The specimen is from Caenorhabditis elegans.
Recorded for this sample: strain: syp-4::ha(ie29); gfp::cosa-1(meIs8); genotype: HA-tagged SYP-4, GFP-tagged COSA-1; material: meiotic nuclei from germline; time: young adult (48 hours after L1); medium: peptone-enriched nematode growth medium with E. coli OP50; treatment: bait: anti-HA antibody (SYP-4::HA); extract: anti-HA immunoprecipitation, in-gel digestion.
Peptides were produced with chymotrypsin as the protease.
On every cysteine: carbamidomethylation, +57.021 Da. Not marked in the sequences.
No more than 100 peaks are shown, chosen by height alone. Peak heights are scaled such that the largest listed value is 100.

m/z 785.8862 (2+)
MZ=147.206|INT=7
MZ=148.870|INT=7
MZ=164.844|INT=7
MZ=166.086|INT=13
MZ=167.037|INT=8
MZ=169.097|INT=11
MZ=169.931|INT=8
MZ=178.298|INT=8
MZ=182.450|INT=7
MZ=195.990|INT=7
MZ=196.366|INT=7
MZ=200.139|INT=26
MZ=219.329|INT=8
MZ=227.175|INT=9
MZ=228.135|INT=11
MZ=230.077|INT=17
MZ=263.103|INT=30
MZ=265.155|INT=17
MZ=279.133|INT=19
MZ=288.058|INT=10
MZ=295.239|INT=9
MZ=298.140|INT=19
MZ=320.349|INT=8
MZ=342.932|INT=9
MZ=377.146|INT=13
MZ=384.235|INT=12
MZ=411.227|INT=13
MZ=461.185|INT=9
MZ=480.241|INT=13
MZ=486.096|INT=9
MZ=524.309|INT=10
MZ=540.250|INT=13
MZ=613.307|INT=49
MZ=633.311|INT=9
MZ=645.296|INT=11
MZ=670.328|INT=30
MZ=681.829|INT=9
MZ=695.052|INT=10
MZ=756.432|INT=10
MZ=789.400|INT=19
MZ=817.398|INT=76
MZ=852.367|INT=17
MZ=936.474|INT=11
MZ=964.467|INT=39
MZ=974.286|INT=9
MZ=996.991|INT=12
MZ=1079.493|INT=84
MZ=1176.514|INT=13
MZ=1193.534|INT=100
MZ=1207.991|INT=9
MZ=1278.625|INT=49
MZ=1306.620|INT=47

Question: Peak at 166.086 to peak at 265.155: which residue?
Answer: Difference 99.069, in line with valine (V) (residue mass 99.068).

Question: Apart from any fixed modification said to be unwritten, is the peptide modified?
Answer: No, there is none to report.

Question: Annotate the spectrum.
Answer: 166.086: y_1, 200.139: a_2, 228.135: b_2, 230.077: int ND, 263.103: int FD, 265.155: y_2, 377.146: int FDN, 384.235: b_3, 540.250: b_9^2+, 613.307: b_5, 645.296: b_11-17^2+, 670.328: b_6, 789.400: a_7, 817.398: b_7, 936.474: a_8, 964.467: b_8, 1079.493: b_9, 1176.514: b_10-17, 1193.534: b_10, 1278.625: a_11, 1306.620: b_11

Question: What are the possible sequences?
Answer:
- NIRNDGFFDNLVF	99%

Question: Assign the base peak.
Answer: Peak m/z 1193.534 -> b_10: the first 10 residues (NIRNDGFFDN), charge 1+.

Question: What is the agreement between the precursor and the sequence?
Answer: Calc. m/z 785.8861, error +0.2 ppm.

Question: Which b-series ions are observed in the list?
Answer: b2, b3, b5, b6, b7, b8, b9, b10 and b11.